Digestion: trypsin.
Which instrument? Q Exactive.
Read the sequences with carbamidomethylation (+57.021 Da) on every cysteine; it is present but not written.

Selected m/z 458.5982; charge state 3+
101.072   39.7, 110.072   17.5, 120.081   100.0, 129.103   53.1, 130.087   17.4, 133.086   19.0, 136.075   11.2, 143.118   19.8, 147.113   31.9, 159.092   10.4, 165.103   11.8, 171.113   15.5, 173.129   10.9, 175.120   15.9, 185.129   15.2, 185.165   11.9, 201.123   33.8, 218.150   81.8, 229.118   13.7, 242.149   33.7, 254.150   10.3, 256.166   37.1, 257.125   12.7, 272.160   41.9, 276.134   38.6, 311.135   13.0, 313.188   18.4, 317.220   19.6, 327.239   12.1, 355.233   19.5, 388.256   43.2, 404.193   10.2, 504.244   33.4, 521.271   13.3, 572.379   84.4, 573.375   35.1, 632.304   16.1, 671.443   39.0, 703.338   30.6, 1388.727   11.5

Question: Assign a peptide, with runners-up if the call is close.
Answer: LDFQQAVIAAVAK
How sure: 0.99

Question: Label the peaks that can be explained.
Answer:
- Q immonium, 101.07
- F immonium, 120.08
- y1-H2O, 129.10
- y1-NH3, 130.09
- internal AV-CO, 143.12
- y1, 147.11
- internal AV, 171.11
- internal IA, 185.13
- a2, 201.12
- y2, 218.15
- b2, 229.12
- internal AAV, 242.15
- internal IAA, 256.17
- internal QQ, 257.13
- internal FQ, 276.13
- internal AAVA, 313.19
- y3, 317.22
- internal AVIA, 355.23
- y4, 388.26
- internal FQQ, 404.19
- b4, 504.24
- y6, 572.38
- b5, 632.30
- y7, 671.44
- b6, 703.34

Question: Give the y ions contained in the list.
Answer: y1, y2, y3, y4, y6 and y7.

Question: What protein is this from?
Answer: Peptidase M14 domain-containing protein (MXAN_5214, Q1D1V7), residues 214 to 226.

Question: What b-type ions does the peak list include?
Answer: b2, b4, b5 and b6.